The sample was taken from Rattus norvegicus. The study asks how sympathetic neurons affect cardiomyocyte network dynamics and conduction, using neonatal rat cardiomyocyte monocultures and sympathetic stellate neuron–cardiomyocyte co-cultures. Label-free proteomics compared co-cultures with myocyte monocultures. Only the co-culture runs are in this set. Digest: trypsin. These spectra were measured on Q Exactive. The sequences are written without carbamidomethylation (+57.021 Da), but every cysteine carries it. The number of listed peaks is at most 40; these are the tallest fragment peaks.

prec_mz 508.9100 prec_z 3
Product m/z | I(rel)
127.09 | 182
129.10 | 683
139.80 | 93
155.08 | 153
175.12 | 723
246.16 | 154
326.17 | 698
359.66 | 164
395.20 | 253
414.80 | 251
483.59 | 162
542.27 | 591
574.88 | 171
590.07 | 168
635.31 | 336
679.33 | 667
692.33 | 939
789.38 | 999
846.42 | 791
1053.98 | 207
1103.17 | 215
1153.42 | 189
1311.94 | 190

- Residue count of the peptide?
  15 amino acid residues.

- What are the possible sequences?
  * AREQGHGPGSSSQAR: 99%

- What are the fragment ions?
  y8 (789.38), y7 (692.33), y9 (846.42), y1 (175.12), b6 (679.33), b5 (542.27), y6 (635.31), y8++ (395.20), internal-GP-CO (127.09), y2 (246.16), internal-GP (155.08)

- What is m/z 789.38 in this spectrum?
  What appears at m/z 789.38 is y8, namely the last 8 residues (PGSSSQAR), charge 1+.

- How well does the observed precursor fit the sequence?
  The theoretical m/z is 508.9136, which gives an error of -7.0 ppm.